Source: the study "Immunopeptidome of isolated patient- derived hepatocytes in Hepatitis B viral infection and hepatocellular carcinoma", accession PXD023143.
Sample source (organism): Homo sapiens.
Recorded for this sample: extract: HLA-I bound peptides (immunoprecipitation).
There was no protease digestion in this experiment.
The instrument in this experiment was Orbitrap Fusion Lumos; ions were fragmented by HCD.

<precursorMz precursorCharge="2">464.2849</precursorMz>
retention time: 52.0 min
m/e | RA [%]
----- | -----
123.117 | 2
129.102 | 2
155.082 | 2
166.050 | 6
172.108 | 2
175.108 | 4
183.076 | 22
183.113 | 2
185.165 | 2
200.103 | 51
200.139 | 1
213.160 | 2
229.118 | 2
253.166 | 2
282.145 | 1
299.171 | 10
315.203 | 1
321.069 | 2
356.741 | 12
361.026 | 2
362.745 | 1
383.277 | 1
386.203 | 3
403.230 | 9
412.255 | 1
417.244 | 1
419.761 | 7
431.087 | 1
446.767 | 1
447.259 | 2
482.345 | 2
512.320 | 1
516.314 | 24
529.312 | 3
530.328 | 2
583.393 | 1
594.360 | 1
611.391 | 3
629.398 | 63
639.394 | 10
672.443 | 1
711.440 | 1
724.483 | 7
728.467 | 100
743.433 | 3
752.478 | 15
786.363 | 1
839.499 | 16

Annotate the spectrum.
- y3 +REV, 403.230
- y4 +I, 516.314
- y5 +L, 629.398
- y5++, 315.203
- y6 +V, 728.467
- b2 +AQ, 200.103
- b3 +V, 299.171
- b4 +L, 412.255
- y2-H2O, 229.118
- y3-NH3, 386.203
- y5-H2O, 611.391
- y6-NH3, 711.440
- y7-NH3, 839.499
- y7-H2O++, 419.761
- b2-NH3, 183.076
- b3-NH3, 282.145
- a2, 172.108
- int VL-CO, 185.165
- int VL, 213.160
- int LIR, 383.277
- int VLIR, 482.345
- int LIRE, 512.320

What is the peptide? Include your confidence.
AQVLIREV
Estimated probability: 99%

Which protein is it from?
PH-interacting protein (PHIP, Q8WWQ0), residues 32 to 39.

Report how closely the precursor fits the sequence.
Compared with the calculated m/z (464.2847), the error amounts to +0.4 ppm.

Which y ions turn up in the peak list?
y3, y4, y5 and y6.

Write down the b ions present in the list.
b2, b3 and b4.